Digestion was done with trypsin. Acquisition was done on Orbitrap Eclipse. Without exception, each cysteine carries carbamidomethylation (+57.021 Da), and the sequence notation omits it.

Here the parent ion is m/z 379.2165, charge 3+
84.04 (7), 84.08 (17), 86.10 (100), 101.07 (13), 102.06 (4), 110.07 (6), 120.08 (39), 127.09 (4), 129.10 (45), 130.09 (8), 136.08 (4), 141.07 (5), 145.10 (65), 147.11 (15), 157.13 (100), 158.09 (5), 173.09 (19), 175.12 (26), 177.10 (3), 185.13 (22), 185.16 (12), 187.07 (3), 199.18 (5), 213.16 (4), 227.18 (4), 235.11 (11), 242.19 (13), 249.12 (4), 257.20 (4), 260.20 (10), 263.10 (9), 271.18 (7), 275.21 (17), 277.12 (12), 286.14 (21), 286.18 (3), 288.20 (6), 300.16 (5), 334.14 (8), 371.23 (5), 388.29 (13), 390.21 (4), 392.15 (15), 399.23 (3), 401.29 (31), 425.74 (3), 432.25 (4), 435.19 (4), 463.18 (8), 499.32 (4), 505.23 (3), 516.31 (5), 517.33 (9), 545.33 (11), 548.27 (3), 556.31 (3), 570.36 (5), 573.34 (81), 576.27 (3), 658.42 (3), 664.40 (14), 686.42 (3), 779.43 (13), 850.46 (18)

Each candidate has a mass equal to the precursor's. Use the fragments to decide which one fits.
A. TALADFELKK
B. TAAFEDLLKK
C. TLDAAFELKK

Option A. The matched b and y ions number 10 for A, 4 for B and 5 for C.

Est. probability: 0.99
Assignments: 86.10 is immonium L/I; 145.10 is a2; 129.10 is y1-H2O; 120.08 is immonium F; 173.09 is b2; 850.46 is y7; 84.08 is immonium K-NH3; 275.21 is y2; 147.11 is y1; 392.15 is int. DFE; 664.40 is y5; 388.29 is y3; 779.43 is y6; 517.33 is y4; 130.09 is y1-NH3; 463.18 is int. ADFE; 334.14 is int. ADF; 84.04 is immonium E-H2O; 371.23 is int. ELK; 300.16 is int. LAD; 499.32 is y4-H2O; 257.20 is y2-H2O; 102.06 is immonium E; 286.18 is b3; 425.74 is y7++; 505.23 is int. DFEL
Likely interfering peptide: AIGDLIR (2+, m/z 379.23): 175.12 is y1; 185.13 is b2; 288.20 is y2; 401.29 is y3; 516.31 is y4; 573.34 is y5; 686.42 is y6